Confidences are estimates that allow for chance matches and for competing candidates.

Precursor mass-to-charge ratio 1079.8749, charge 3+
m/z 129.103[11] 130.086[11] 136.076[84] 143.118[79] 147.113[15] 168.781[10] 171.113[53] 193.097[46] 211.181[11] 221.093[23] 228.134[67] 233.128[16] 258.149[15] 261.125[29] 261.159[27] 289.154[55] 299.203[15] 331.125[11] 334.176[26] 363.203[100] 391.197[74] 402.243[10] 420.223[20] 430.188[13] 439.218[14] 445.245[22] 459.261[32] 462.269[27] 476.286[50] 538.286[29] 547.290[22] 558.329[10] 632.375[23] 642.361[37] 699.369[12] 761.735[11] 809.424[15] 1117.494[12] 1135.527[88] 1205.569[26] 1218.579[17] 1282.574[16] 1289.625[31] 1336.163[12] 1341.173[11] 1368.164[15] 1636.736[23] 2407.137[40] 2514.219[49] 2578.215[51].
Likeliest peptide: GIGYLGVGISGGEVGALTGPSIM[+15.9949]PGGDRDVYEK (90%)
Mods: oxidation on M23
Calculated monoisotopic mass: 3236.6023 Da
Matched intensity: 57%
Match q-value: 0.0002
Order not fixed by the main ion series: G1-I2, L5-V7, G8-I22, P24-D29, Y31-E32
Fragment annotation: [(129.103, "y1-H2O+"), (130.086, "y1-NH3+"), (136.076, "Y immonium"), (143.118, "a2+"), (147.113, "y1+"), (171.113, "b2+"), (193.097, "internal GY-CO"), (221.093, "internal GY"), (228.134, "b3+"), (261.125, "internal IM[+15.9949]"), (331.125, "internal SGGE"), (334.176, "internal IGY"), (363.203, "a4+"), (391.197, "b4+"), (439.218, "y3+"), (538.286, "y4+"), (642.361, "b7-H2O+"), (1135.527, "y10+"), (1218.579, "y11-CH4SO+"), (1282.574, "y11+"), (1289.625, "y26++")]

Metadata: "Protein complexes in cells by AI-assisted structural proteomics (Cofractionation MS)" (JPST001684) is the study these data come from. Biological source: Bacillus subtilis subsp. subtilis str. 168. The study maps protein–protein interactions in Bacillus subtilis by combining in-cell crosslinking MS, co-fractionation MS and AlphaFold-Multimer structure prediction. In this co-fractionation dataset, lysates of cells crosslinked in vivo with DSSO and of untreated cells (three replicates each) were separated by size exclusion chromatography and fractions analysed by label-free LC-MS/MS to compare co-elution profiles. Sample conditions: strain: 168. Enzymatic digestion was performed using trypsin. Measurements were performed with Q Exactive as the instrument.